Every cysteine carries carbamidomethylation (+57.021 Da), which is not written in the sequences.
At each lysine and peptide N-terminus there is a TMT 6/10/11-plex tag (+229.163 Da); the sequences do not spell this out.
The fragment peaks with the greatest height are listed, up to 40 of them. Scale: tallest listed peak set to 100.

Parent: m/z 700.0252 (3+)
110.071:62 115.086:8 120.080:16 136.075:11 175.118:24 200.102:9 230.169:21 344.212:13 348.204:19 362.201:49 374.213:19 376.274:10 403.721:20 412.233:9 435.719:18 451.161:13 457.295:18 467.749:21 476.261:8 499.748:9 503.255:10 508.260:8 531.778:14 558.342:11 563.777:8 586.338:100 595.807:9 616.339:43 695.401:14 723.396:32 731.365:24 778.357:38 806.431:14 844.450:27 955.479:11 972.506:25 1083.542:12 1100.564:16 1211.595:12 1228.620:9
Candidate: NLEHM(ox)QQQLDLEAQR - near certain
Modified residues: oxidation on M5; Chemical formula: C84[13C]4H145N26[15N]O30S; Precursor error: +2.9 ppm; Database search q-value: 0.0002; Taxon: Chlamydomonas reinhardtii; Observed mass: 2097.054 Da; Order not shown by the fragments: A13-Q14
Ion assignments:
| m/z | ion |
|---|---|
| 175.118 | y1 |
| 374.213 | y3 |
| 503.255 | y4 |
| 616.339 | y5 |
| 731.365 | y6 |
| 844.450 | y7 |
| 972.506 | y8 |
| 1100.564 | y9 |
| 1228.620 | y10 |
| 344.212 | b1 |
| 457.295 | b2 |
| 586.338 | b3 |
| 723.396 | b4 |
| 362.201 | b4++ |
| 435.719 | b5++ |
| 499.748 | b6++ |
| 563.777 | b7++ |
| 955.479 | y8-NH3 |
| 1083.542 | y9-NH3 |
| 1211.595 | y10-NH3 |
| 806.431 | b5-CH4SO |
| 558.342 | a3 |
| 695.401 | a4 |
| 200.102 | internal AQ |
| 110.071 | immonium H |
| 230.169 | cleaved tag |

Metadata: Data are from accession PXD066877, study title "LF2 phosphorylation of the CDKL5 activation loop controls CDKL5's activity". Sampled organism(s): Chlamydomonas reinhardtii. Sample conditions: method: TMT 6-plex, Q Exactive Plus. Proteins were digested with trypsin. MS2 fragmentation method: HCD.